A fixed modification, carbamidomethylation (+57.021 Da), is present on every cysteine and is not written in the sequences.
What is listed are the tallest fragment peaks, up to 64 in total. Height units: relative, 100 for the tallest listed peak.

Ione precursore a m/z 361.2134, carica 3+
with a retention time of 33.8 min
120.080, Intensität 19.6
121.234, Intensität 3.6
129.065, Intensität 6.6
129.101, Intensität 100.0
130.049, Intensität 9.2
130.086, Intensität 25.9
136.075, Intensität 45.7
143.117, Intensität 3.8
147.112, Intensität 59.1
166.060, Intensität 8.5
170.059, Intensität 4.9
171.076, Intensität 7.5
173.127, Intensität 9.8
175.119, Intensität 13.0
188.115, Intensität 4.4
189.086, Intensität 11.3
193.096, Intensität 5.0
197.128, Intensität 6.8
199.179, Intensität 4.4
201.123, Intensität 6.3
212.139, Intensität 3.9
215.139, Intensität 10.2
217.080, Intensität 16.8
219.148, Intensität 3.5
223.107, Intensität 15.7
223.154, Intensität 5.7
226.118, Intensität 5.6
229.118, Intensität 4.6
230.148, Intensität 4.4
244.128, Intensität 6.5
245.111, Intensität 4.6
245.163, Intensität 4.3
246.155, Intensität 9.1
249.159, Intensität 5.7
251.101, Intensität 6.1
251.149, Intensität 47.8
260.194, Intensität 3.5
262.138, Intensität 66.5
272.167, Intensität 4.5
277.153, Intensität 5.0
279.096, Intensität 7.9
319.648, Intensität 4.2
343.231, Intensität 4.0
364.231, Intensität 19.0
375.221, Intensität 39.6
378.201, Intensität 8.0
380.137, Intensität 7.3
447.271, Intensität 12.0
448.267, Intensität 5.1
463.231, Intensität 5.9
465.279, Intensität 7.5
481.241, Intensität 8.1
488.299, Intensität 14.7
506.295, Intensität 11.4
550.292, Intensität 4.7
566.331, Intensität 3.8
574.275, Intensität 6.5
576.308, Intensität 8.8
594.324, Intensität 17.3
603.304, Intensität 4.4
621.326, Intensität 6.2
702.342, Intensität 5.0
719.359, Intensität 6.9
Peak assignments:
147.112,y(1)
262.138,y(2)
375.221,y(3)
188.115,y(3)²⁺
488.299,y(4)
251.149,b(2)
364.231,b(3)
465.279,b(4)
594.324,b(5)
129.101,y(1)-H2O
130.086,y(1)-NH3
244.128,y(2)-H2O
245.111,y(2)-NH3
447.271,b(4)-H2O
576.308,b(5)-H2O
223.154,a(2)
197.128,internal-LT-H2O
201.123,internal-ID-CO
215.139,internal-LT
229.118,internal-ID
481.241,internal-HLTE
Assignment: IHLTEIIDK
How sure: high
Modifications: none
Elemental formula: C49H84N12O15
Precursor error: +0.4 ppm
Share of listed intensity explained: 59%
Bonds covered: 7 of 8
Protein: Cytoplasmic FMR1-interacting protein homolog (gex-2, O44518)
Position in protein: 1060-1068
Taxon: Caenorhabditis elegans
Neutral mass: 1080.618 Da
Order taken from the database: I1-H2

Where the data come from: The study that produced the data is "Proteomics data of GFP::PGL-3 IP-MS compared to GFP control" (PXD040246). The sample analysed here came from Caenorhabditis elegans. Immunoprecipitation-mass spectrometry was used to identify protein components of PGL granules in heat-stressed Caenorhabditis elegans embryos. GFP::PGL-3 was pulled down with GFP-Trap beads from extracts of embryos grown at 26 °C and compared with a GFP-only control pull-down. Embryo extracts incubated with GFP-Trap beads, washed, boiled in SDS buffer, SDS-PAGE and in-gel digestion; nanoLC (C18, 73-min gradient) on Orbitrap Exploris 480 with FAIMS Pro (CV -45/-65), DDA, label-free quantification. Conditions of this sample: material: embryos; treatment: heat stress (26 °C); extract: GFP-Trap immunoprecipitation. The protease used was trypsin. MS/MS on Orbitrap Exploris 480, fragmentation by HCD.